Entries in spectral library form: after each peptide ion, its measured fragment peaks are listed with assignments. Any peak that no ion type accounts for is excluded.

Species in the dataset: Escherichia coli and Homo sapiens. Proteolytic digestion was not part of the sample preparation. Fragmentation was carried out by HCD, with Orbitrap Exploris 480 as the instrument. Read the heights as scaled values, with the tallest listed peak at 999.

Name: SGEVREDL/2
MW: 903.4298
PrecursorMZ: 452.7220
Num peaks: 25
117.0659 325 a2
132.1020 184 y1
145.0609 498 b2
159.0763 54 GE-CO internal
187.0715 126 GE internal
229.1171 34 y2-H2O
246.1070 35 a3
247.1302 56 y2
256.0921 39 b3-H2O
274.1035 261 b3
387.1753 37 b7++
401.1785 59 RED internal
500.2456 152 VRED internal
515.2452 37 y4-NH3
529.2740 65 b5
532.2730 378 y4
613.3312 45 y5-H2O
631.3410 999 y5
658.3154 51 b6
742.3735 141 y6-H2O
755.3289 36 b7-H2O
760.3841 667 y6
773.3433 329 b7
799.3970 82 y7-H2O
817.4050 723 y7
Probability: 0.99

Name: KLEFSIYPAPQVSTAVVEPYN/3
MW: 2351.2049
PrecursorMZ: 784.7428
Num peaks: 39
120.0810 235 imm. F
133.0611 442 y1
136.0760 624 imm. Y
141.1026 55 PA-CO internal
169.0977 62 PA internal
173.1289 48 SI-CO internal
198.1241 52 PQ-CO internal
201.1239 136 SI internal
215.1394 57 LE-CO internal
226.1192 335 PQ internal
229.1187 111 VE internal
233.1289 676 YP-CO internal
243.1342 58 LE internal
261.1239 538 YP internal
279.0981 64 y2-NH3
296.1246 345 y2
325.1875 212 PQV internal
359.1942 61 VSTA internal
376.1505 122 y3-NH3
393.1775 999 y3
412.2201 60 PQVS internal
493.2779 86 PAPQV internal
522.2173 75 y4
584.3046 67 PQVSTA internal
605.3351 63 b5
637.8433 70 b11++
687.3793 138 b12++
700.4017 74 b6-H2O
718.4157 283 b6
772.4183 60 b14-H2O++
807.9280 95 b15-H2O++
808.4262 106 b15-NH3++
853.4824 74 a7
863.4706 64 b7-H2O
866.4683 50 b16++
881.4783 440 b7
978.5280 51 b8
1049.5691 482 b9
1274.6808 91 b11
Probability: 0.99